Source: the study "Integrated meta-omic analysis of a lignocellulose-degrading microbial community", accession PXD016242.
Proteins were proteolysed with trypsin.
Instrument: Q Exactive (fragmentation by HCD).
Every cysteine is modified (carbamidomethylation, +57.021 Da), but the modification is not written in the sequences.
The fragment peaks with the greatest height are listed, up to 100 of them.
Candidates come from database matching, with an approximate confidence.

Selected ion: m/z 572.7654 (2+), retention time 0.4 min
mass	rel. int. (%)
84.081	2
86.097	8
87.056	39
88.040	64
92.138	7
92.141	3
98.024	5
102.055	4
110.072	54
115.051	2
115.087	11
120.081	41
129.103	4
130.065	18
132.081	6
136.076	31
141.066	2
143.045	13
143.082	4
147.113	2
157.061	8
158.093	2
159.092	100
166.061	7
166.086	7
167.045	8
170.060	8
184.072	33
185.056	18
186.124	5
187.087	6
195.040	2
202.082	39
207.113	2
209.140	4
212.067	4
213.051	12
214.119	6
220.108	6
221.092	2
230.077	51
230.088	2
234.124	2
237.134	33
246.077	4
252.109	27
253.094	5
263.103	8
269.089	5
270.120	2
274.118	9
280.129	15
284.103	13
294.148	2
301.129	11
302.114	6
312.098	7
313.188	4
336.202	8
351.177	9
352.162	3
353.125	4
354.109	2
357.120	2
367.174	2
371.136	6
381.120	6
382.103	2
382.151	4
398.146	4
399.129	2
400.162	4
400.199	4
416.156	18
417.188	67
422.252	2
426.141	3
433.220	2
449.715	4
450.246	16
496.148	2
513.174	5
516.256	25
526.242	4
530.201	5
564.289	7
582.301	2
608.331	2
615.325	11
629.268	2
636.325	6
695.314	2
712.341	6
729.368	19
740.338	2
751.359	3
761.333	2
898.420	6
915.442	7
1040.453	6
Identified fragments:
| m/z | ion |
|---|---|
| 166.09 | y_1+ +F |
| 280.13 | y_2+ +N |
| 417.19 | y_3+ +H |
| 516.26 | y_4+ +V |
| 615.33 | y_5+ +V |
| 729.37 | y_6+ +N |
| 915.44 | y_7+ +W |
| 230.08 | b_2+ +ND |
| 416.16 | b_3+ +W |
| 530.20 | b_4+ +N |
| 629.27 | b_5+ +V |
| 263.10 | y_2-NH3+ |
| 400.16 | y_3-NH3+ |
| 712.34 | y_6-NH3+ |
| 898.42 | y_7-NH3+ |
| 449.72 | y_7-NH3++ |
| 212.07 | b_2-H2O+ |
| 213.05 | b_2-NH3+ |
| 398.15 | b_3-H2O+ |
| 399.13 | b_3-NH3+ |
| 513.17 | b_4-NH3+ |
| 87.06 | a_1+ |
| 202.08 | a_2+ |
| 186.12 | NV-CO internal |
| 209.14 | VH-CO internal |
| 214.12 | NV internal |
| 237.13 | VH internal |
| 252.11 | HN internal |
| 274.12 | DW-CO internal |
| 301.13 | WN internal |
| 302.11 | DW internal |
| 313.19 | NVV internal |
| 336.20 | VVH internal |
| 351.18 | VHN internal |
| 400.20 | WNV internal |
| 450.25 | NVVH internal |
| 88.04 | imm. D |
| 110.07 | imm. H |
| 120.08 | imm. F |
| 159.09 | imm. W |
Interpretation: NDWNVVHNF, near certain, 99%
Molecular formula: C52H69N15O15
Calculated monoisotopic mass: 1143.5098 Da
Precursor error: +5.7 ppm
Explained intensity: 69%
From protein: Extracellular solute-binding protein family 1 (Cthe_1020, A3DE73)
Residues: 217-225
Taxon: Acetivibrio thermocellus
Precursor neutral mass: 1143.516 Da